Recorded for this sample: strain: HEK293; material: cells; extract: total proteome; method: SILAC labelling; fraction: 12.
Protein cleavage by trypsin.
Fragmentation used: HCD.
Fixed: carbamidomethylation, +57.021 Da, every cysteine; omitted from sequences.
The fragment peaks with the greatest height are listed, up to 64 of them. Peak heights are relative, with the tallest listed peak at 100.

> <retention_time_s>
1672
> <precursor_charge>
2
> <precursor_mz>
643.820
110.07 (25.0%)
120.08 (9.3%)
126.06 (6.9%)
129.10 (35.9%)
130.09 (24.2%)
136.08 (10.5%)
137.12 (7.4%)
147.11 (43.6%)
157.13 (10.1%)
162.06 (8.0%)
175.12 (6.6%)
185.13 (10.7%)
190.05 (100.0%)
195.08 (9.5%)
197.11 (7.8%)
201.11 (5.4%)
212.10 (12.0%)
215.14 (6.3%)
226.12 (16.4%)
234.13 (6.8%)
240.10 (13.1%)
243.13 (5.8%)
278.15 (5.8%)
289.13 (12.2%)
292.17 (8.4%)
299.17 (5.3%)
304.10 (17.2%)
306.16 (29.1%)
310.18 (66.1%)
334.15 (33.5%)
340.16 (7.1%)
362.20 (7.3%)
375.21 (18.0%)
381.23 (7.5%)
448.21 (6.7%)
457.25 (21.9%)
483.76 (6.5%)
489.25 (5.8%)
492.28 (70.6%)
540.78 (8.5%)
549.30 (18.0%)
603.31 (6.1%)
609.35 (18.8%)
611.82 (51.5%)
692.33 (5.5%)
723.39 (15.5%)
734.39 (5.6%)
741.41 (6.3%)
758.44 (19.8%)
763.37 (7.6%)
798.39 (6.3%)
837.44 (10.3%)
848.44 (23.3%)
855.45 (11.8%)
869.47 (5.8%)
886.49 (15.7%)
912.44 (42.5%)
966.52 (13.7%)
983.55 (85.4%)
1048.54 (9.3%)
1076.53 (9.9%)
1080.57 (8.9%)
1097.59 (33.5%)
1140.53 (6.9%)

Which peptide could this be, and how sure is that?
(+42.01)-M(+15.99)NPQIRNPMK - high

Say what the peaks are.
m/z 129.10: y1-H2O
m/z 130.09: y1-NH3
m/z 147.11: y1
m/z 162.06: a1
m/z 190.05: b1
m/z 212.10: int NP
m/z 226.12: int PQ
m/z 240.10: b2-CH4SO
m/z 278.15: y2
m/z 304.10: b2
m/z 340.16: int NPQ
m/z 375.21: y3
m/z 448.21: b7-NH3++
m/z 483.76: y8-NH3++
m/z 489.25: y4
m/z 492.28: y8++
m/z 540.78: y9-NH3++
m/z 549.30: y9++
m/z 609.35: int PQIRN
m/z 611.82: prec-CH4SO++
m/z 734.39: b6-CH4SO
m/z 741.41: y6-NH3
m/z 758.44: y6
m/z 798.39: b6
m/z 848.44: b7-CH4SO
m/z 869.47: y7-NH3
m/z 886.49: y7
m/z 912.44: b7
m/z 966.52: y8-NH3
m/z 983.55: y8
m/z 1076.53: b9-CH4SO
m/z 1080.57: y9-NH3
m/z 1097.59: y9
m/z 1140.53: b9

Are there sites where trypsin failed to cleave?
Missed cleavage count: 1; located after R6.